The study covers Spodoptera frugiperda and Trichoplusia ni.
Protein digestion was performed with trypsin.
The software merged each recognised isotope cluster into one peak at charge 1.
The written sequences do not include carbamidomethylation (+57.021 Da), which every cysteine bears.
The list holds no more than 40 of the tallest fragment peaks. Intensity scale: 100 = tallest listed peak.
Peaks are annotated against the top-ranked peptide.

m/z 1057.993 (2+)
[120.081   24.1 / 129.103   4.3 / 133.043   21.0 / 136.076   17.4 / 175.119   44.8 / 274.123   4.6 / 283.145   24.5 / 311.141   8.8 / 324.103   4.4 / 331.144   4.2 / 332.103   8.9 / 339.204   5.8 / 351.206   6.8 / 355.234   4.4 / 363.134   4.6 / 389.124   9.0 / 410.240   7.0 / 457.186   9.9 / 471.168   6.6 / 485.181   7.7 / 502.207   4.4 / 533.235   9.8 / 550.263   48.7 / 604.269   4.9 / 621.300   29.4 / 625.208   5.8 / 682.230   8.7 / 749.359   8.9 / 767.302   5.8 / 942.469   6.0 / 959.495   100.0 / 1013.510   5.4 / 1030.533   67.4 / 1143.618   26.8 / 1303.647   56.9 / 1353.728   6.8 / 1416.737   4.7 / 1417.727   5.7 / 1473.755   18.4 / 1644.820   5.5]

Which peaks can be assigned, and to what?
y1 +R: 175.119
y4 +PYD: 550.263
y5 +A: 621.300
y6 +Q: 749.359
y8 +PL: 959.495
y9 +A: 1030.533
y10 +I: 1143.618
y11 +C: 1303.647
y12 +L: 1416.737
y13 +G: 1473.755
y15 +GN: 1644.820
b2 +FY: 311.141
b3 +C: 471.168
y4-NH3: 533.235
y5-NH3: 604.269
y8-NH3: 942.469
y9-NH3: 1013.510
b5-NH3: 625.208
b6-NH3: 682.230
a2: 283.145
internal LC: 274.123
internal YC: 324.103
internal GLC: 331.144
internal CGN: 332.103
internal PLQ: 339.204
internal CGNG: 389.124
internal APLQ: 410.240
F immonium: 120.081
C(cam) immonium: 133.043
Y immonium: 136.076
y12 M+1: 1417.727

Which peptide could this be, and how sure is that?
FYCGNGLCIAPLQAPYDR, confident